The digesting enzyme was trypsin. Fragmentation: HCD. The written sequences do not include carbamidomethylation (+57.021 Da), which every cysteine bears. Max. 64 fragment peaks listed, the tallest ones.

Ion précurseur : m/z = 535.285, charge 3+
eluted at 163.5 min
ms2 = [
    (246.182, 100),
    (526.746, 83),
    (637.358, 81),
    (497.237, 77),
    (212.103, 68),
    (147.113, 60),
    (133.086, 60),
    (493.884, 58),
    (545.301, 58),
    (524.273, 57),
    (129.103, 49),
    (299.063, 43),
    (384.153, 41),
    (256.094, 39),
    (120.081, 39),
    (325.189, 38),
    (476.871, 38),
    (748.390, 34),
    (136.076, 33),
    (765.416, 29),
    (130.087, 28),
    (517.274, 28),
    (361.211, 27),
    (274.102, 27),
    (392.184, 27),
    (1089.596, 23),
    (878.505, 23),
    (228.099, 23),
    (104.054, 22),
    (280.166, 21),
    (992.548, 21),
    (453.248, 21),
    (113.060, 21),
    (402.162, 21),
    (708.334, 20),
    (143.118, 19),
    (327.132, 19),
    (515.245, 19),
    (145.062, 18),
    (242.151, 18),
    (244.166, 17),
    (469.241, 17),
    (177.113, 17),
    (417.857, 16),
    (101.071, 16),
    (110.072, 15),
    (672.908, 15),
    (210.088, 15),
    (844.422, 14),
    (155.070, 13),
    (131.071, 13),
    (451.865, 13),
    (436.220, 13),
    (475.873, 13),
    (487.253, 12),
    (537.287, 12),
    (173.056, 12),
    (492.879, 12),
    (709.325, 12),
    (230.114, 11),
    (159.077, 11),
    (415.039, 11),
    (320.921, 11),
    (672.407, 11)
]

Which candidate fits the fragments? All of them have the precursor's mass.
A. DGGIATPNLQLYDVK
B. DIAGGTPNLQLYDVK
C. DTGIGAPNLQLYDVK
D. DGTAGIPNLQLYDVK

DGTAGIPNLQLYDVK, option D.

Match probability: 0.99
Peak assignments:
  147.113 y1
  246.182 y2
  361.211 y3
  524.273 y4
  637.358 y5
  765.416 y6
  878.505 y7
  992.548 y8
  1089.596 y9
  545.301 y9 2+
  173.056 b2
  274.102 b3
  402.162 b5
  515.245 b6
  129.103 y1-H2O
  130.087 y1-NH3
  748.390 y6-NH3
  256.094 b3-H2O
  327.132 b4-H2O
  384.153 b5-H2O
  497.237 b6-H2O
  708.334 b8-H2O
  709.325 b8-NH3
  145.062 a2
  487.253 a6
  159.077 internal GT
  212.103 internal PN
  230.114 internal GTA
  242.151 internal LQ
  325.189 internal IPN
  392.184 internal LYD
  453.248 internal PNLQ
  101.071 imm Q
  136.076 imm Y